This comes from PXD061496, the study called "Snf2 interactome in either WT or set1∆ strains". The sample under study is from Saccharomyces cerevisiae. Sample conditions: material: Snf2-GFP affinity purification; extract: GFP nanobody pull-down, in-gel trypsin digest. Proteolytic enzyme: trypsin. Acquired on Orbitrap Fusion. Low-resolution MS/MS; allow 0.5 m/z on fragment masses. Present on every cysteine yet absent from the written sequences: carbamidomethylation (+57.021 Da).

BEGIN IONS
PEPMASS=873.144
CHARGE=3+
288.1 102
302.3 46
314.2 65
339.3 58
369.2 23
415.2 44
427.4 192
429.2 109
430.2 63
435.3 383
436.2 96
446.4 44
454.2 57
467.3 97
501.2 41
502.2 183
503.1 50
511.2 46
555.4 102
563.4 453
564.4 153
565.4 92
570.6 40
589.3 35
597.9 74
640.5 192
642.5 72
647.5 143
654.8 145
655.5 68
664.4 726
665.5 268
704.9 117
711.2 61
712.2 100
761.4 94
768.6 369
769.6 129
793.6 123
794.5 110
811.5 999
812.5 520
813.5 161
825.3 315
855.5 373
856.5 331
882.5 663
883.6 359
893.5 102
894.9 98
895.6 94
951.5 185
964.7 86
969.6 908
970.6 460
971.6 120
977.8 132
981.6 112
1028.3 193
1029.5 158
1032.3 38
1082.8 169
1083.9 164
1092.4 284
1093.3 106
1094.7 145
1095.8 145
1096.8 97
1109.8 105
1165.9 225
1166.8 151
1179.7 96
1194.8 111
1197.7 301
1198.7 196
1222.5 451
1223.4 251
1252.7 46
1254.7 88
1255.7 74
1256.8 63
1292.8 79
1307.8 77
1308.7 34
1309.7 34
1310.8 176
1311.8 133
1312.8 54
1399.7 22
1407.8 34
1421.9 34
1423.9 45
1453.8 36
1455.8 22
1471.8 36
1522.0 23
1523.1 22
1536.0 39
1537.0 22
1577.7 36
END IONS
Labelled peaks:
288.1 y(2) +LR
435.3 y(3) +F
563.4 y(4) +Q
664.4 y(5) +T
811.5 y(6) +F
882.5 y(7) +A
969.6 y(8) +S
1082.8 y(9) +I
1197.7 y(10) +D
1310.8 y(11) +I
1423.9 y(12) +I
1032.3 y(18) 2+
314.2 b(3) +AEL
427.4 b(4) +I
555.4 b(5) +K
893.5 b(8) +PIQ
1194.8 b(11) +N[Deamidated]GE
597.9 b(11) 2+
1307.8 b(12) +I
654.8 b(12) 2+
711.2 b(13) 2+ +I
768.6 b(14) 2+ +D
825.3 b(15) 2+ +I
977.8 b(18) 2+ +SAF
1028.3 b(19) 2+ +T
1092.4 b(20) 2+ +Q
1165.9 b(21) 2+ +F
1222.5 b(22) 2+ +L
793.6 y(6)-H2O
951.5 y(8)-H2O
1179.7 y(10)-H2O
1292.8 y(11)-H2O
436.2 y(3) isotope
564.4 y(4) isotope
665.5 y(5) isotope
812.5 y(6) isotope
883.6 y(7) isotope
970.6 y(8) isotope
1198.7 y(10) isotope
1308.7 b(12) isotope
1311.8 y(11) isotope
Best candidate: AELIKPIQN[Deamidated]GEIIDISAFTQFLR
Confidence in the match: 90%
Calculated mass: 2616.4163 Da
Explained intensity: 66%
Bond coverage: 16 of 22
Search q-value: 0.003
Protein match: Actin-like protein ARP9 (ARP9, Q05123)
Residues: 62-84
Protein's organism: Saccharomyces cerevisiae
Measured neutral mass: 2616.410 Da
Residues the ladder does not order: A1-L3, P6-Q8, N9-E11